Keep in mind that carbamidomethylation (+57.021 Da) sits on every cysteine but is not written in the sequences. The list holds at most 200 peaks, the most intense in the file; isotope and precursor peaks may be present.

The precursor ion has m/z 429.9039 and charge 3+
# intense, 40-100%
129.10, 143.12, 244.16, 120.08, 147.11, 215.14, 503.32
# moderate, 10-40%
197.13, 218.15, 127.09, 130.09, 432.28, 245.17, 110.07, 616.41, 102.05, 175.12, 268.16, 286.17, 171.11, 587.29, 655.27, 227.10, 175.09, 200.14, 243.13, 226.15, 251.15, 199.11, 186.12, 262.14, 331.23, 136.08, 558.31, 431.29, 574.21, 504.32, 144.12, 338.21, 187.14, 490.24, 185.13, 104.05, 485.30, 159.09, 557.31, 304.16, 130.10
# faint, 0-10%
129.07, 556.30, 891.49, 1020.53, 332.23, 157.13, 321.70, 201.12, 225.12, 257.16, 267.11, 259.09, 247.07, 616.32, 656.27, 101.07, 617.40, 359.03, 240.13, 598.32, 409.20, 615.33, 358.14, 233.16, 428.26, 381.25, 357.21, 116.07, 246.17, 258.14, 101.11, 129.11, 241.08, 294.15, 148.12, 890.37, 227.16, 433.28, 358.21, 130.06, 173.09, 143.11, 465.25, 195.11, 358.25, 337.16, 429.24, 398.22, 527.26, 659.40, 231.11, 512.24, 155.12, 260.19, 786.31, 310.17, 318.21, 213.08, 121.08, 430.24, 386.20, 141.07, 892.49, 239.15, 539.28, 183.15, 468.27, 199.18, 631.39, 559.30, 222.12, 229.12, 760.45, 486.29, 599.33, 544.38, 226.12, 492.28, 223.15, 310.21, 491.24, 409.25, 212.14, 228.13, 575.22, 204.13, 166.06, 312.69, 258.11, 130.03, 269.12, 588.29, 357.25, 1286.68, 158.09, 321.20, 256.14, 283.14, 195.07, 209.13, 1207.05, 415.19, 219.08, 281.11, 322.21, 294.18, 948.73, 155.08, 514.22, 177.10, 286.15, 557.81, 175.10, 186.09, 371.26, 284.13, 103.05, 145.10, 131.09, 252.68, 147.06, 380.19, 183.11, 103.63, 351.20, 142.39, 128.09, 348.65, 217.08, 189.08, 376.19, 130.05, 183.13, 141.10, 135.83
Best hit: AVPEMTDIVGKK (near certain, 99%)
Modified residues: none; Chemical formula: C56H98N14O18S; Theoretical neutral mass: 1286.6904 Da; Intensity explained: 25%; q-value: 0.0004; Measured neutral mass: 1286.690 Da; Order taken from the database: A1-V2, I8-V9, G10-K11
Identified fragments: y1-18 129.10; a2 143.12; y1 147.11; y1-17 130.09; immonium E 102.05; b3 268.16; b2 171.11; a2 13C 144.12; immonium M 104.05; y8 891.49; y9 1020.53; y3 332.23; immonium K 101.11; y1 13C 148.12; y6 659.40; y8 13C 892.49; y10^2 559.30; y7 760.45; y5 544.38; y6-18^2 321.20; y1-17 13C 131.09

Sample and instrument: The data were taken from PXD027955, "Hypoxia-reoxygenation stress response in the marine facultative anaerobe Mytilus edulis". Origin (species): Mytilus edulis. Sample conditions: material: digestive gland mitochondria; extract: phosphoprotein enrichment; treatment: normoxic control. Digestion of the proteins employed trypsin. Analysis was carried out on Q Exactive.